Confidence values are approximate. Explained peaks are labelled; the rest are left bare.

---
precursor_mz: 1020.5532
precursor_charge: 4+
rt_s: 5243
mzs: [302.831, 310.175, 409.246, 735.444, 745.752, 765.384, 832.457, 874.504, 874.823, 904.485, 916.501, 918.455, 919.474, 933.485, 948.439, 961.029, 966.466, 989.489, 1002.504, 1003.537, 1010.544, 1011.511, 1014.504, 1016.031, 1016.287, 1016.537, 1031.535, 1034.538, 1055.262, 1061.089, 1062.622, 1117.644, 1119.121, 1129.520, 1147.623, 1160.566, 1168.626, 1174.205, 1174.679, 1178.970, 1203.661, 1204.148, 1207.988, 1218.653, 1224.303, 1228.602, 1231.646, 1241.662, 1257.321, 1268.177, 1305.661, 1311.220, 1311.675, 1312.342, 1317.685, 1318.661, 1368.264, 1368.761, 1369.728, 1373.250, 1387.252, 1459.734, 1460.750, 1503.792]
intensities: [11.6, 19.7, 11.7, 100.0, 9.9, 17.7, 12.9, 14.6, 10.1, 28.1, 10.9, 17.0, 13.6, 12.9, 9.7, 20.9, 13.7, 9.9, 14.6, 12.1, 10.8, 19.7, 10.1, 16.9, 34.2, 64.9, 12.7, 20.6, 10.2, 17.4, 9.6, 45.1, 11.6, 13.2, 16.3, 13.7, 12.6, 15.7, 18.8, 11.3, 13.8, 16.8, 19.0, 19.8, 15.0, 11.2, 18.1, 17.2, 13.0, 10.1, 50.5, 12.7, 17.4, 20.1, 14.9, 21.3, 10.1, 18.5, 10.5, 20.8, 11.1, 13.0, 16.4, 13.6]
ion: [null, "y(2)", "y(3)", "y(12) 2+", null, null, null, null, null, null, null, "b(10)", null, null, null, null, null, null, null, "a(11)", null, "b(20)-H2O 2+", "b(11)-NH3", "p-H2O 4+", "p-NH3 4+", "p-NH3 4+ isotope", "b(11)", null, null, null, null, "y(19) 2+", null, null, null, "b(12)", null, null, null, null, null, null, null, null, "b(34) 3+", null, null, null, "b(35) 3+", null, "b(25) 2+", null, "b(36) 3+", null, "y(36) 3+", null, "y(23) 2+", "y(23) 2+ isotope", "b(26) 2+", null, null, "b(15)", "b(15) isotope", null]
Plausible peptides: {"KDGSASGTTLLEALDC(+57.02)ILPPTRPTDKPLRLPLQDVYK": "probable"}
Chemical formula: C180H300N48O57S | Monoisotopic mass: 4078.1773 Da | Taxon: Mus musculus | Measured neutral mass: 4078.184 Da | Residues the ladder does not order: D2-L10, A13-L14, C16-L18, P19-D25, P27-D34

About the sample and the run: Sample from Mus musculus. Recorded for this sample: strain: C57BL/6; material: jejunum enterocytes. The protease here was trypsin. Precursors were fragmented using HCD.